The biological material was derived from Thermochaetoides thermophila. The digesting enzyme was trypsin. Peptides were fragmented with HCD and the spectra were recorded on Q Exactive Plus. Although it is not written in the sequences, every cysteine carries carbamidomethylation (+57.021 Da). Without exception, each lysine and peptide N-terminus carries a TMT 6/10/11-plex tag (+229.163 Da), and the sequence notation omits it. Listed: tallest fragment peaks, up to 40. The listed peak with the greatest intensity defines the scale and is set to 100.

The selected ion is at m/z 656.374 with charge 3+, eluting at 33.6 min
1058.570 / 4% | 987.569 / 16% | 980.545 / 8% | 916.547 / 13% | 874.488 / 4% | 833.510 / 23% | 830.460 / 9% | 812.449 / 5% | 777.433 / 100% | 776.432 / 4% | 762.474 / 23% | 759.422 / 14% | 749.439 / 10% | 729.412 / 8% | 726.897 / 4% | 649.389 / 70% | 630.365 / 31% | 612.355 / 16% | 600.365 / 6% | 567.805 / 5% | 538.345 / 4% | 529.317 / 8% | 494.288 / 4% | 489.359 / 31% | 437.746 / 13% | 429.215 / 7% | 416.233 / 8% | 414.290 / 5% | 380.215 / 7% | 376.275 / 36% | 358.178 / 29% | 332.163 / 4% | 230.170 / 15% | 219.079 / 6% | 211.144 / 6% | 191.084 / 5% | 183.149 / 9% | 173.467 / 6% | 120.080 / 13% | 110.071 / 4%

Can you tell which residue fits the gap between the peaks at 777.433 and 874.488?
Gap: 97.055 | Match: proline (P) | Residue mass: 97.053

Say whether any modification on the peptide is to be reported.
Yes. What should be reported: oxidation on M8.

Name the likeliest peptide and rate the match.
1. ADITFPIM[Oxidation]ALCLK, 99%

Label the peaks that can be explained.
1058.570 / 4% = n/a | 987.569 / 16% = b7 | 980.545 / 8% = y6 | 916.547 / 13% = y6-CH4SO | 874.488 / 4% = b6 | 833.510 / 23% = y5 | 830.460 / 9% = n/a | 812.449 / 5% = n/a | 777.433 / 100% = b5 | 776.432 / 4% = n/a | 762.474 / 23% = y4 | 759.422 / 14% = b5-H2O | 749.439 / 10% = a5 | 729.412 / 8% = n/a | 726.897 / 4% = n/a | 649.389 / 70% = y3 | 630.365 / 31% = b4 | 612.355 / 16% = b4-H2O | 600.365 / 6% = n/a | 567.805 / 5% = n/a | 538.345 / 4% = n/a | 529.317 / 8% = b3 | 494.288 / 4% = n/a | 489.359 / 31% = y2 | 437.746 / 13% = n/a | 429.215 / 7% = int PIM[Oxidation]A | 416.233 / 8% = b2 | 414.290 / 5% = n/a | 380.215 / 7% = n/a | 376.275 / 36% = y1 | 358.178 / 29% = int PIM[Oxidation] | 332.163 / 4% = int IM[Oxidation]A | 230.170 / 15% = cleaved tag | 219.079 / 6% = int M[Oxidation]A | 211.144 / 6% = int PI | 191.084 / 5% = int M[Oxidation]A-CO | 183.149 / 9% = int PI-CO | 173.467 / 6% = n/a | 120.080 / 13% = imm. F | 110.071 / 4% = n/a

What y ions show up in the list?
y1, y2, y3, y4, y5 and y6.